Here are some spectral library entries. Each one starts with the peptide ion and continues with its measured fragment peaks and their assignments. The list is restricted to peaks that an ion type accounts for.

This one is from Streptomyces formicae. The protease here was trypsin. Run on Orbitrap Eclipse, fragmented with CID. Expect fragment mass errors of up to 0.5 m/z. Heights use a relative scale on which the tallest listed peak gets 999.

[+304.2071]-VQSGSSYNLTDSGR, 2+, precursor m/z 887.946
319.15/418 = y3,
376.27/118 = a1,
404.27/380 = b1,
532.27/227 = b2,
535.22/91 = y5,
619.42/91 = b3,
745.45/102 = b5-H2O,
763.35/141 = b5,
878.93/334 = precursor-H2O^2,
925.52/101 = y8,
1012.44/126 = y9,
1099.46/73 = y10,
1127.57/133 = b8,
1156.54/202 = y11,
1240.68/215 = b9,
1243.59/484 = y12,
1244.54/94 = y12 M+1,
1324.60/92 = b10-NH3,
1341.67/113 = b10,
1353.59/108 = y13-H2O,
1354.58/254 = y13-NH3,
1371.64/708 = y13,
1372.62/163 = y13 M+1,
1438.72/95 = b11-H2O,
1456.77/999 = b11,
1457.74/129 = b11 M+1,
1543.69/76 = b12,
1600.75/86 = b13,
1601.76/87 = b13 M+1
Confidence: 0.99

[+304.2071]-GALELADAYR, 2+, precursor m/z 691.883
409.26/676 = y3,
433.26/72 = b2,
546.35/91 = b3,
675.39/276 = b4,
676.25/71 = b4 M+1,
682.96/265 = precursor-H2O^2,
708.44/217 = y6,
788.49/95 = b5,
859.53/77 = b6,
950.45/120 = y8,
956.44/60 = b7-H2O,
974.58/999 = b7,
975.59/64 = b7 M+1,
1021.60/58 = y9,
1045.60/173 = b8,
1208.64/102 = b9,
1209.64/59 = b9 M+1
Confidence: 0.99

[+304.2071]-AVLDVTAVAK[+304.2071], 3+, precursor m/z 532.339
388.29/31 = y5-H2O^2,
401.78/27 = b5^2,
433.31/600 = y1-H2O,
443.30/131 = b6-H2O^2,
451.33/551 = y1,
478.83/999 = b7-H2O^2,
487.85/242 = b7^2,
504.36/383 = y7^2 or y2-H2O,
522.37/538 = y2,
523.26/114 = y2 M+1,
537.33/153 = b8^2,
572.87/760 = b9^2,
621.49/162 = y3,
622.45/26 = y3 M+1,
974.62/24 = b7
Confidence: 0.99